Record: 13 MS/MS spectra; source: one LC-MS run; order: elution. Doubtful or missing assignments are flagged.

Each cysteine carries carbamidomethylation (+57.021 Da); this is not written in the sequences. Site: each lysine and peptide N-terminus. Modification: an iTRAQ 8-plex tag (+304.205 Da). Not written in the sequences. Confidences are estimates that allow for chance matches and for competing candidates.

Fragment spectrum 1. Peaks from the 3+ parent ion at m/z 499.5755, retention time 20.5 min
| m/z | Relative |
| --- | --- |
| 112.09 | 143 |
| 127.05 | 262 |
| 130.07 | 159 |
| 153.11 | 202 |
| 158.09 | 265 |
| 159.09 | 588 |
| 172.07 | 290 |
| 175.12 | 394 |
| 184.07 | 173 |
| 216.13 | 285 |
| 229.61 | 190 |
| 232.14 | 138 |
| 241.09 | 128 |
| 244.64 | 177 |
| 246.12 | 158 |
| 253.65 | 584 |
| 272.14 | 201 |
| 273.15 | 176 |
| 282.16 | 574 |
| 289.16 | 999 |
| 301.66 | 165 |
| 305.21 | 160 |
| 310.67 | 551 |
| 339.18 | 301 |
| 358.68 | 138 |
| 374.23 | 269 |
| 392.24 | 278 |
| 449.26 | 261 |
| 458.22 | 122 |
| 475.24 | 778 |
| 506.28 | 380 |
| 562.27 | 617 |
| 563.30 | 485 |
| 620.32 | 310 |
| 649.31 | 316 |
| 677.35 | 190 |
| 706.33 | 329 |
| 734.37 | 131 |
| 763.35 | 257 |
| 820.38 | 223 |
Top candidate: SGGGGGGGGSSWGGR
Confidence: 99%
PTMs: only the fixed ones
Protein: Heterogeneous nuclear ribonucleoprotein A0 (HNRNPA0, A0A452DNL2)
Protein positions: 269-283
Protein's organism: Capra hircus
Precursor neutral mass: 1495.705 Da
Assigned peaks: [(112.09, "immonium R-NH3"), (158.09, "y1-NH3"), (159.09, "immonium W"), (172.07, "int(GGG)"), (175.12, "y1"), (229.61, "y4-NH3 2+"), (232.14, "y2"), (272.14, "y3-NH3"), (289.16, "y3"), (392.24, "b1"), (449.26, "b2"), (458.22, "y4-NH3"), (475.24, "y4"), (506.28, "b3"), (562.27, "y5"), (620.32, "b5"), (649.31, "y6"), (677.35, "b6"), (706.33, "y7"), (734.37, "b7"), (763.35, "y8"), (820.38, "y9")]

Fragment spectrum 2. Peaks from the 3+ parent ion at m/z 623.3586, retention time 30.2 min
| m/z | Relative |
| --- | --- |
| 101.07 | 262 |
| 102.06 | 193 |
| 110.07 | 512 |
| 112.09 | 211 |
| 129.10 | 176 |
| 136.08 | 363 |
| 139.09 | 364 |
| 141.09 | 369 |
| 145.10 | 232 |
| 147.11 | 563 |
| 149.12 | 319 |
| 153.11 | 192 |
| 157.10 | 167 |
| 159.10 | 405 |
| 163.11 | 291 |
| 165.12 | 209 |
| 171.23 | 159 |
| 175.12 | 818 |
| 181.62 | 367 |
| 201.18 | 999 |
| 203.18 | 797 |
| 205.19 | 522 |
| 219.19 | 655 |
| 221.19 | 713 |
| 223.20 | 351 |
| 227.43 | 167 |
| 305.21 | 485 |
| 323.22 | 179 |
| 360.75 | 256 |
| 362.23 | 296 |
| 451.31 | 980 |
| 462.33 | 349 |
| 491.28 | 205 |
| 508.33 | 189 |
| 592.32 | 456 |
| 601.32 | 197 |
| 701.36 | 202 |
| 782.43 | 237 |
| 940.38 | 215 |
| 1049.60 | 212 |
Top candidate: GTEVQVDDIKR
Confidence: 90%
PTMs: only the fixed ones
Protein: RuvB-like helicase (RUVBL2, A0A8C2XW35)
Protein positions: 418-428
Protein's organism: Capra hircus
Precursor neutral mass: 1867.054 Da
Assigned peaks: [(101.07, "immonium Q"), (102.06, "immonium E"), (112.09, "immonium R-NH3"), (175.12, "y1"), (360.75, "y3 2+"), (362.23, "b1"), (592.32, "b3")]

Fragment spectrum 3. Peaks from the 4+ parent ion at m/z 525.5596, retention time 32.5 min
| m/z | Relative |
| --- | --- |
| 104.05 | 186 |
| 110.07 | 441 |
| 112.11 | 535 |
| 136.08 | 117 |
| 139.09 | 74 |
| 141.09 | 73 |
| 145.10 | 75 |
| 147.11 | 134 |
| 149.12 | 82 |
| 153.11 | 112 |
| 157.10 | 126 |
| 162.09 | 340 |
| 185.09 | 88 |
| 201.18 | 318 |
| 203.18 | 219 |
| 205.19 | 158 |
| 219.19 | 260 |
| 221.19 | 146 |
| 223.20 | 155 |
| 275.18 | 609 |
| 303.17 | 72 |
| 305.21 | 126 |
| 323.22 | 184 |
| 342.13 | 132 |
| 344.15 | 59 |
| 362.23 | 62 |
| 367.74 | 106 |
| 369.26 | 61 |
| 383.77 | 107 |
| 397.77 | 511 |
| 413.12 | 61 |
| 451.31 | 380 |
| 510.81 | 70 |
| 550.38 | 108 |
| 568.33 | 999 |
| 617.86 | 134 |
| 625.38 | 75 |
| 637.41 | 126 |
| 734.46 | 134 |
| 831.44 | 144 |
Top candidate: GKPEDVMPSVK
Confidence: 99%
PTMs: only the fixed ones
Precursor neutral mass: 2098.209 Da
Assigned peaks: [(104.05, "immonium M"), (305.21, "tag ion"), (342.13, "int(PED)"), (362.23, "b1"), (367.74, "y4 2+"), (397.77, "b2 2+"), (451.31, "y1"), (510.81, "b4 2+"), (550.38, "y2"), (568.33, "b5 2+"), (617.86, "b6 2+"), (637.41, "y3"), (734.46, "y4")]

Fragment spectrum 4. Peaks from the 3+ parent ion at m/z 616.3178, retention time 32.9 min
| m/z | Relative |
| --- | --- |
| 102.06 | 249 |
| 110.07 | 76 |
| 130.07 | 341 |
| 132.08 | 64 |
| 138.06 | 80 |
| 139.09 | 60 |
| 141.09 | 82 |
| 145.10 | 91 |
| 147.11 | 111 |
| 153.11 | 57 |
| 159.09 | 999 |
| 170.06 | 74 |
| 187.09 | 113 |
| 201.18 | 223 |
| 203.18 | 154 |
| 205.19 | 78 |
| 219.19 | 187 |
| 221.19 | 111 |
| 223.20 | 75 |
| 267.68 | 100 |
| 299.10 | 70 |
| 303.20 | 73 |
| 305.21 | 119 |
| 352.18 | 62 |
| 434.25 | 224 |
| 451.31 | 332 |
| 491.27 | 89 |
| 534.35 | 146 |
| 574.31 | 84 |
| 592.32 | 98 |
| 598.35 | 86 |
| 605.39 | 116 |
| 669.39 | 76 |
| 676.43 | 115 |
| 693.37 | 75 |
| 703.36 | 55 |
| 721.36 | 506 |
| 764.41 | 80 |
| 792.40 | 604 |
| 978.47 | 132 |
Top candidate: EGTEAWEAAM(+15.99)K
Confidence: 99%
PTMs: oxidation on M10
Precursor neutral mass: 1845.932 Da
Assigned peaks: [(102.06, "immonium E"), (159.09, "immonium W"), (305.21, "tag ion"), (434.25, "b1"), (451.31, "y1"), (491.27, "b2"), (534.35, "y2-CH4SO"), (574.31, "b3-H2O"), (592.32, "b3"), (598.35, "y2"), (605.39, "y3-CH4SO"), (669.39, "y3"), (676.43, "y4-CH4SO"), (693.37, "a4"), (703.36, "b4-H2O"), (721.36, "b4"), (792.40, "b5"), (978.47, "b6")]

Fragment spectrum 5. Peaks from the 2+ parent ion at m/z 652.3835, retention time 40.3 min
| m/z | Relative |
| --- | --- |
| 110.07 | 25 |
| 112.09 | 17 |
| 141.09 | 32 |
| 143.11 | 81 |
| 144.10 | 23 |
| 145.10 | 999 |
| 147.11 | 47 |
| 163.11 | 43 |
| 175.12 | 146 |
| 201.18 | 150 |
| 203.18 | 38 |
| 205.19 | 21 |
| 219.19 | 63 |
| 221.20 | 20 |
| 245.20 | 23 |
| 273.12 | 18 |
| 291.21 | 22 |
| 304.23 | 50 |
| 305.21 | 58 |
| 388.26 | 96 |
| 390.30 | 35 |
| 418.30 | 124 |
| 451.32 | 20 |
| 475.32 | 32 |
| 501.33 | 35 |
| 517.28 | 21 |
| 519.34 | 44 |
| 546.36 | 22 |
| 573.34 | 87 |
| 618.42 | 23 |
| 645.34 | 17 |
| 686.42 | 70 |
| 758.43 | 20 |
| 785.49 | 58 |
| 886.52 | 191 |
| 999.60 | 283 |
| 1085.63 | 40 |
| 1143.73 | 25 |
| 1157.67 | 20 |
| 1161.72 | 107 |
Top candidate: IGALQGAVDR
Confidence: 90%
PTMs: only the fixed ones
Precursor neutral mass: 1302.752 Da
Assigned peaks: [(112.09, "immonium R-NH3"), (175.12, "y1"), (273.12, "y2-NH3"), (390.30, "a1"), (418.30, "b1"), (475.32, "b2"), (517.28, "y5"), (546.36, "b3"), (645.34, "y6"), (758.43, "y7")]

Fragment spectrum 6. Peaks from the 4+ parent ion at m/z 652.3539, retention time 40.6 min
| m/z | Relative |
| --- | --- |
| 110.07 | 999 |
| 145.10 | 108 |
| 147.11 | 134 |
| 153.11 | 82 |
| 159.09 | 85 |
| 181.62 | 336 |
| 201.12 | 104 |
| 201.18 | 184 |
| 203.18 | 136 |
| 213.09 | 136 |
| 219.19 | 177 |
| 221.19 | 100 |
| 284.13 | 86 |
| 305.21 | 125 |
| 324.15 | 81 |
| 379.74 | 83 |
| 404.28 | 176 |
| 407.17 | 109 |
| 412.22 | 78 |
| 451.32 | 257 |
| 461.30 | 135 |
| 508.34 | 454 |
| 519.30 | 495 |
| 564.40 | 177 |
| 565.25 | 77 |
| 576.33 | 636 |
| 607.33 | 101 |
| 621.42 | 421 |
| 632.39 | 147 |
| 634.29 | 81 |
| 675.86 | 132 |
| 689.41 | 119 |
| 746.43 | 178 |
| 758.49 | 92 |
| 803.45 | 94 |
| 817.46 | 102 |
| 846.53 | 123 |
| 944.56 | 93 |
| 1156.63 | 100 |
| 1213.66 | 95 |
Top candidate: VDVAVPDVDVHGPDWHLK
Confidence: 90%
PTMs: only the fixed ones
Protein: AHNAK nucleoprotein (AHNAK, A0A452EQJ4)
Protein positions: 2408-2425
Protein's organism: Capra hircus
Precursor neutral mass: 2605.386 Da
Assigned peaks: [(110.07, "immonium H"), (159.09, "immonium W"), (305.21, "tag ion"), (404.28, "b1"), (407.17, "int(HGPD)"), (451.32, "y1"), (519.30, "b2"), (564.40, "y2"), (689.41, "b4"), (1156.63, "y7")]

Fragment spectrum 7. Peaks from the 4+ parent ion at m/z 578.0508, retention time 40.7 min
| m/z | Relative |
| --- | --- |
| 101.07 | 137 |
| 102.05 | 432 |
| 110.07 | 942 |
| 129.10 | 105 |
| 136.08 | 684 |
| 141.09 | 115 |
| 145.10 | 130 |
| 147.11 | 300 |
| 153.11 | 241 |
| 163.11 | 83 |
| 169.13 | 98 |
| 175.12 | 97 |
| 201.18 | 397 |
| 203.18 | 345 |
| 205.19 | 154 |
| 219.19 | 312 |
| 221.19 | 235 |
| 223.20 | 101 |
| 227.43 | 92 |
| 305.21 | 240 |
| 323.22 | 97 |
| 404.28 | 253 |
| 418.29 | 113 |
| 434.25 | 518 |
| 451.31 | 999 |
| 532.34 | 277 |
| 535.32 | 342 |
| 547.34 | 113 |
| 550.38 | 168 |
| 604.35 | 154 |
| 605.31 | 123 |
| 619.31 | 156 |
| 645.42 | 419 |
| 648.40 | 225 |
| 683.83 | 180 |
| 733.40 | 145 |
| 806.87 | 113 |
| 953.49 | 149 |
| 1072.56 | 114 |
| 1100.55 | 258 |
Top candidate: ELGEYGFHEYTEVK
Confidence: 99%
PTMs: only the fixed ones
Precursor neutral mass: 2308.174 Da
Assigned peaks: [(102.05, "immonium E"), (110.07, "immonium H"), (136.08, "immonium Y"), (305.21, "tag ion"), (434.25, "b1"), (451.31, "y1"), (547.34, "b2"), (550.38, "y2"), (604.35, "b3"), (619.31, "b8 2+"), (683.83, "b9 2+"), (733.40, "b4"), (806.87, "b11-H2O 2+"), (953.49, "b6"), (1072.56, "y6"), (1100.55, "b7")]

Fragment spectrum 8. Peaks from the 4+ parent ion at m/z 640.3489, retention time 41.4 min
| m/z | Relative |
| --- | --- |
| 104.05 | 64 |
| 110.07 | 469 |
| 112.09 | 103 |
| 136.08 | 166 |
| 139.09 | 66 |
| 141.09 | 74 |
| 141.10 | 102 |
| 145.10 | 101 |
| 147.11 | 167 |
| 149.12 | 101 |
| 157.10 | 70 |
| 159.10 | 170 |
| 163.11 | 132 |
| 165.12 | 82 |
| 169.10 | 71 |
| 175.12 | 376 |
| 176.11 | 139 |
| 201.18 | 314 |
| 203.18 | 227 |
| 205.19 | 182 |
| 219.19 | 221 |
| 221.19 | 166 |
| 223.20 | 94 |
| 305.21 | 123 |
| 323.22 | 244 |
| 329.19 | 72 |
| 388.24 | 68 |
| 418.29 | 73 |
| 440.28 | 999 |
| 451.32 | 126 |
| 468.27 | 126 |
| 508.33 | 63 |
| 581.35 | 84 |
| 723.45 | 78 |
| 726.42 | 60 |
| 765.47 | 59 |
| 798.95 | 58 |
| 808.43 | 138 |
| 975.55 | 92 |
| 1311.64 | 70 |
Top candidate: M(+15.99)IMATNRPDTLDPALLRPGR
Confidence: 35%
Could also be: MIM(+15.99)ATNRPDTLDPALLRPGR, probability 25%
The fragments leave the site open.
Precursor neutral mass: 2557.366 Da
Assigned peaks, taking the likeliest candidate: [(104.05, "immonium M"), (112.09, "immonium R-NH3"), (175.12, "y1"), (329.19, "y3"), (440.28, "y8 2+"), (468.27, "y4-NH3"), (581.35, "y5-NH3"), (765.47, "y7-NH3")]

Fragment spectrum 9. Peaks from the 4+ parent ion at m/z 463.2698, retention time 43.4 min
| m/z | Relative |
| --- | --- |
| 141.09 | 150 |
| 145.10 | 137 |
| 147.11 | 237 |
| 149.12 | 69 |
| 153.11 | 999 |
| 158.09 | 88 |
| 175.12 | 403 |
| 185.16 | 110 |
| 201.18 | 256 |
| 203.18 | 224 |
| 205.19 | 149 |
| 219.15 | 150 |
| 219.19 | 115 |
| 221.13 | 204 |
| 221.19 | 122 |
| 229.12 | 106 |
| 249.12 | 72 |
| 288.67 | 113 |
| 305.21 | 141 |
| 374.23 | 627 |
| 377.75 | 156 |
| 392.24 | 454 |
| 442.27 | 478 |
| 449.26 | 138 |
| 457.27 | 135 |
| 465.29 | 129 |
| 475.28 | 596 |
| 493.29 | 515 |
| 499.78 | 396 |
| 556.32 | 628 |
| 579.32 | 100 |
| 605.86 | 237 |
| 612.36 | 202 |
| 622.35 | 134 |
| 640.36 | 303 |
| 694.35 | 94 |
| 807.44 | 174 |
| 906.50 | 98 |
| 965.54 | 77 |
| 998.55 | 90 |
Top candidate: STFVLDEFKR
Confidence: 99%
PTMs: only the fixed ones
Protein: Elongation factor 1-gamma (EEF1G, A0A452FNW0)
Protein positions: 289-298
Protein's organism: Capra hircus
Precursor neutral mass: 1849.050 Da
Assigned peaks: [(158.09, "y1-NH3"), (175.12, "y1"), (221.13, "int(TF-CO)"), (229.12, "int(LD)"), (249.12, "int(TF)"), (377.75, "y3 2+"), (392.24, "b1"), (442.27, "y4 2+"), (465.29, "a2"), (475.28, "b2-H2O"), (493.29, "b2"), (499.78, "y5 2+"), (556.32, "y6 2+"), (605.86, "y7 2+"), (612.36, "a3"), (622.35, "b3-H2O"), (640.36, "b3"), (998.55, "y5")]

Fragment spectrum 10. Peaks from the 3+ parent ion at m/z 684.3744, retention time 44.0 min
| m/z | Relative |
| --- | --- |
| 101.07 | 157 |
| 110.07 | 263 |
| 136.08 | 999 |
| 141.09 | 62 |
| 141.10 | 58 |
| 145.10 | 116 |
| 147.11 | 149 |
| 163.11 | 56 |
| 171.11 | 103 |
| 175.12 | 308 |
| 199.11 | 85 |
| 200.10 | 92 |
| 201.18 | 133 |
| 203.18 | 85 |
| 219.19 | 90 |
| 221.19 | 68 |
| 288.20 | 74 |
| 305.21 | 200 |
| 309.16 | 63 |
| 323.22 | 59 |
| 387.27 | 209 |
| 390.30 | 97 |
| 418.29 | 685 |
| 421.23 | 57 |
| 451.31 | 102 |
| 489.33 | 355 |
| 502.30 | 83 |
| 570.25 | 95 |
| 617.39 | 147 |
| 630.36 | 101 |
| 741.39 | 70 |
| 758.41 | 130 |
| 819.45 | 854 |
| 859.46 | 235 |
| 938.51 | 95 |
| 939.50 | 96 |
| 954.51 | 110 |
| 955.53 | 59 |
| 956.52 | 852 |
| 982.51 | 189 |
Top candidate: IAQSDYIPTQQDVLR
Confidence: 99%
PTMs: only the fixed ones
Precursor neutral mass: 2050.101 Da
Assigned peaks: [(101.07, "immonium Q"), (136.08, "immonium Y"), (171.11, "int(PT-CO)"), (175.12, "y1"), (199.11, "int(PT)"), (200.10, "int(AQ)"), (288.20, "y2"), (387.27, "y3"), (390.30, "a1"), (418.29, "b1"), (421.23, "y7-H2O 2+"), (489.33, "b2"), (502.30, "y4"), (570.25, "int(PTQQD)"), (617.39, "b3"), (630.36, "y5"), (741.39, "y6-NH3"), (758.41, "y6"), (819.45, "b5"), (859.46, "y7"), (938.51, "y8-H2O"), (939.50, "y8-NH3"), (956.52, "y8"), (982.51, "b6")]

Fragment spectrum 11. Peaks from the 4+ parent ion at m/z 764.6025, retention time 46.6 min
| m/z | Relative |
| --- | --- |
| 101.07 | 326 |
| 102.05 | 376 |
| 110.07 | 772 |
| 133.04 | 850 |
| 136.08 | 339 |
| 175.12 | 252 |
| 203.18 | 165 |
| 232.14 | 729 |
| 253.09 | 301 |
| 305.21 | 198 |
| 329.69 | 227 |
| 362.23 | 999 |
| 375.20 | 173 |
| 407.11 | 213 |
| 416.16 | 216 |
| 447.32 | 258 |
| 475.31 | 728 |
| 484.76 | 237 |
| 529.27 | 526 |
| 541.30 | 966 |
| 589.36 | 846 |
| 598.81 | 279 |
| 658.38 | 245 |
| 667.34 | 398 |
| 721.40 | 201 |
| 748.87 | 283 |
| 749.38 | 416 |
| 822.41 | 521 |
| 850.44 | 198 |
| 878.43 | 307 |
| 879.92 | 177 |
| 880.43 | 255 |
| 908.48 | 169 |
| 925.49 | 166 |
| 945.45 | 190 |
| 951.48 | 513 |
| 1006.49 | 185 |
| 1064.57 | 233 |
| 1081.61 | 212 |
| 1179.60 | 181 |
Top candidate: GLNCEQCMDFYHDLPWRPAEGR
Confidence: 99%
PTMs: only the fixed ones
Precursor neutral mass: 3054.381 Da
Assigned peaks: [(101.07, "immonium Q"), (102.05, "immonium E"), (110.07, "immonium H"), (133.04, "immonium C(cam)"), (136.08, "immonium Y"), (175.12, "y1"), (232.14, "y2"), (253.09, "int(HD)"), (362.23, "b1"), (407.11, "int(CMD)"), (416.16, "int(YHD)"), (447.32, "a2"), (475.31, "b2"), (484.76, "y8 2+"), (529.27, "y5"), (541.30, "y9 2+"), (589.36, "b3"), (598.81, "y10 2+"), (667.34, "y11 2+"), (721.40, "a4"), (748.87, "y12 2+"), (749.38, "b4"), (822.41, "y13 2+"), (850.44, "a5"), (878.43, "b5"), (879.92, "y14 2+"), (880.43, "y14 2+ 13C"), (945.45, "y15 2+"), (951.48, "y8-NH3"), (1006.49, "b6"), (1064.57, "y9-NH3"), (1179.60, "y10-NH3")]

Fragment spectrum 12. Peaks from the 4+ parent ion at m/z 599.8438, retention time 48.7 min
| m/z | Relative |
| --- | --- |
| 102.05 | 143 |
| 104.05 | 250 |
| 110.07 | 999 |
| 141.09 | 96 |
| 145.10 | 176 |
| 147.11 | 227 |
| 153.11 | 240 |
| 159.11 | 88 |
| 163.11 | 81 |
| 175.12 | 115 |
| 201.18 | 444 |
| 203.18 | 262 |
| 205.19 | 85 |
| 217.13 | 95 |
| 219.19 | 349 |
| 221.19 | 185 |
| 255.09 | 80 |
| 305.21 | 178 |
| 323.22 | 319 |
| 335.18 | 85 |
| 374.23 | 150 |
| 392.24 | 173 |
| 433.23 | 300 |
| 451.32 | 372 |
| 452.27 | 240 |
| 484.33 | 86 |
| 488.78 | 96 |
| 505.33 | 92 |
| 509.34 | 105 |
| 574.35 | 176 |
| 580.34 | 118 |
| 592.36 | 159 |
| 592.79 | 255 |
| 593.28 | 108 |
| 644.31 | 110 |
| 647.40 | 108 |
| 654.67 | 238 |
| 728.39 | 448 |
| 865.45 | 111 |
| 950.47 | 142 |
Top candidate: SLSPFDDVVDKTPVIR
Confidence: 90%
PTMs: only the fixed ones
Protein: E3 ubiquitin-protein ligase RNF213 (RNF213, A0A452EYY6)
Protein positions: 3923-3938
Protein's organism: Capra hircus
Precursor neutral mass: 2395.346 Da
Assigned peaks: [(175.12, "y1"), (392.24, "b1"), (484.33, "y4"), (505.33, "b2"), (509.34, "y6 2+"), (574.35, "b3-H2O"), (592.36, "b3")]

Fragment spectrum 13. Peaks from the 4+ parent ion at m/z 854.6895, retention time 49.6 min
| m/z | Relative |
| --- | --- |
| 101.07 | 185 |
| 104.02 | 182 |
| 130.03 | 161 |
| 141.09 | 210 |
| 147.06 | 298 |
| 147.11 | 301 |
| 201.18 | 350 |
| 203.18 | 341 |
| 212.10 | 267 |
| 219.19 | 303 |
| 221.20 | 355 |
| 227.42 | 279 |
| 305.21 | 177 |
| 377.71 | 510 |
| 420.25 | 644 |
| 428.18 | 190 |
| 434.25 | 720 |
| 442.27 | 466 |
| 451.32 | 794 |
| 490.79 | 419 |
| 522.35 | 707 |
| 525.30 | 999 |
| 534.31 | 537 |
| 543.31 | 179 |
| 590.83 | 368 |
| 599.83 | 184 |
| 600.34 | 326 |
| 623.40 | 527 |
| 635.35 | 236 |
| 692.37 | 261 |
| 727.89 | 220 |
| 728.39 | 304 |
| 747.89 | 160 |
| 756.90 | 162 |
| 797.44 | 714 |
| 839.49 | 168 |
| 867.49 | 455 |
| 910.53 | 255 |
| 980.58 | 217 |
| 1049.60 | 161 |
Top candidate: HTGPGILSMANAGP(+15.99)NTNGSQFFICTAK
Confidence: 85%
Could also be: HTGPGILSM(+15.99)ANAGPNTNGSQFFICTAK, probability 15%
The fragments leave the site open.
PTMs: oxidation on P14
Precursor neutral mass: 3414.729 Da
Assigned peaks, taking the likeliest candidate: [(101.07, "immonium Q"), (212.10, "int(GPG)"), (305.21, "tag ion"), (377.71, "b5 2+"), (434.25, "b6 2+"), (442.27, "b1"), (451.32, "y1"), (490.79, "b7 2+"), (522.35, "y2"), (525.30, "b2-H2O"), (534.31, "b8 2+"), (543.31, "b2"), (590.83, "b9-H2O 2+"), (599.83, "b9 2+"), (600.34, "b3"), (623.40, "y3"), (635.35, "b10 2+"), (692.37, "b11 2+"), (727.89, "b12 2+"), (728.39, "b12 2+ 13C"), (867.49, "b6"), (980.58, "b7"), (1049.60, "b8-H2O")]

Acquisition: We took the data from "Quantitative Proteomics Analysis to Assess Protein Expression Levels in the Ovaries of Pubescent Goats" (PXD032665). Source organism: Capra hircus. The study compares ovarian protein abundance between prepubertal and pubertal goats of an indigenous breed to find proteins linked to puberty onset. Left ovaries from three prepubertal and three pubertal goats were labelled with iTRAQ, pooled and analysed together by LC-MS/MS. Sample conditions: strain: Anhui white goat; material: ovary; itraq mix: prepubertal and pubertal ovaries. Protein cleavage by trypsin. The instrument in this experiment was Q Exactive HF.